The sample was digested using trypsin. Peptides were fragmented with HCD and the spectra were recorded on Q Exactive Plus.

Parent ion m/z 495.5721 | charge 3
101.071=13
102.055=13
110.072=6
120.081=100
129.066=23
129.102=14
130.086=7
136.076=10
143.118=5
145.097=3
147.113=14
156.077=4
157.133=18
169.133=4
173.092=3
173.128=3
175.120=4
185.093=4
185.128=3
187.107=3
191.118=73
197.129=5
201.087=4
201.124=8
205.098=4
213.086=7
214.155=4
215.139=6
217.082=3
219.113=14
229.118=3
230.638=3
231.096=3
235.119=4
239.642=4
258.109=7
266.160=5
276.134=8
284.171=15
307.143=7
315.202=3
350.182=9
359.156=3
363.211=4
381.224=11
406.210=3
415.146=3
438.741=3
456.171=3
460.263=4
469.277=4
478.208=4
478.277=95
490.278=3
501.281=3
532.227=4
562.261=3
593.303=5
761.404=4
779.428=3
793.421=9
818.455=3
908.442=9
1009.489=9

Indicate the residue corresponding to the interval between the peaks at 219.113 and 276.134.
Taking the difference yields 57.021, in agreement with glycine (G), residue mass 57.021.

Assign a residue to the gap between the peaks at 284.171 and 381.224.
Subtraction gives 97.053, which matches the residue mass of proline (P) (97.053).

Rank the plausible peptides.
AFGAETDSLDPPHK, 99%

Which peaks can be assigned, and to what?
* 120.081 = Imm-F
* 478.277 = y4
* 191.118 = y3++
* 129.066 = int(GA)
* 284.171 = y2
* 219.113 = b2
* 147.113 = y1
* 129.102 = y1-H2O
* 102.055 = Imm-E
* 101.071 = int(GA-CO)
* 381.224 = y3
* 793.421 = y7
* 908.442 = y8
* 1009.489 = y9
* 201.124 = int(SL)
* 276.134 = b3
* 258.109 = int(GAE)
* 213.086 = int(DP)
* 130.086 = y1-NH3
* 110.072 = Imm-H
* 593.303 = y5
* 266.160 = y2-H2O
* 239.642 = y4++
* 460.263 = y4-H2O
* 235.119 = int(PH)
* 201.087 = int(AE)
* 363.211 = y3-H2O
* 185.093 = int(DP-CO)
* 205.098 = int(FG)
* 231.096 = int(ET)
* 173.092 = int(AE-CO)
* 173.128 = int(SL-CO)
* 217.082 = int(TD)
* 229.118 = int(LD)
* 359.156 = int(GAET)

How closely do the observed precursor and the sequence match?
From the calculated m/z, 495.5721, an error of +0.1 ppm follows.

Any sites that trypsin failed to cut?
None were missed.